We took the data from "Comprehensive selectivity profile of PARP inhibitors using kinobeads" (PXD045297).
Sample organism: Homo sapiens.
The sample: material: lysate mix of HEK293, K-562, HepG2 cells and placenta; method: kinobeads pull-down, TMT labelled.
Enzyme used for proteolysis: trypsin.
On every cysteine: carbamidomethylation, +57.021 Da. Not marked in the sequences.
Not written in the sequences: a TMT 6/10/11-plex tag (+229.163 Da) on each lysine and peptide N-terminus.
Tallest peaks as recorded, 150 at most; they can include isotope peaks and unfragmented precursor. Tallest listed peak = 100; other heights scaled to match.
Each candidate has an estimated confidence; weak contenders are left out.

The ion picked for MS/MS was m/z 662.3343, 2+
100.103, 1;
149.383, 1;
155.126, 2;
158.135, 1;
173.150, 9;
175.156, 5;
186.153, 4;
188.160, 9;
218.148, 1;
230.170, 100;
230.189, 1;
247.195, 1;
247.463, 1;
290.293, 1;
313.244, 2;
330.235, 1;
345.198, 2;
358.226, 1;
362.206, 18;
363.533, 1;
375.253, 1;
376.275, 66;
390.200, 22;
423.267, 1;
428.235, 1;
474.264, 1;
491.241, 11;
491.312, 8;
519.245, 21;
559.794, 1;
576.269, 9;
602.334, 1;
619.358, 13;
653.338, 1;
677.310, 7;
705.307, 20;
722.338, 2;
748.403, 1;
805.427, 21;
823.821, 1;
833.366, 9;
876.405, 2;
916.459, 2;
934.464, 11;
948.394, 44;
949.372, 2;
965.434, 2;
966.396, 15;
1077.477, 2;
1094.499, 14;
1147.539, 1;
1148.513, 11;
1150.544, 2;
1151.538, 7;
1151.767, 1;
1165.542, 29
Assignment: CEGEQDK
ID confidence: 0.99
PTMs: only the fixed ones | Chemical formula: C48[13C]8H92N12[15N]2O20S | Monoisotopic mass: 1322.6542 Da | Precursor mass error: -0.1 ppm | Matched intensity: 72% | Bonds covered: 6 of 6 | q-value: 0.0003 | Protein's organism: Homo sapiens | Stretches of unproven order: none
Peaks accounted for: 230.170 is cleaved tag, 362.206 is a1+, 376.275 is y1+, 390.200 is b1+, 491.241 is a2+, 519.245 is b2+, 576.269 is b3+, 602.334 is y3-NH3+, 619.358 is y3+, 653.338 is prec-H2O++, 677.310 is a4+, 705.307 is b4+, 748.403 is y4+, 805.427 is y5+, 833.366 is b5+, 916.459 is y6-H2O+, 934.464 is y6+, 948.394 is b6+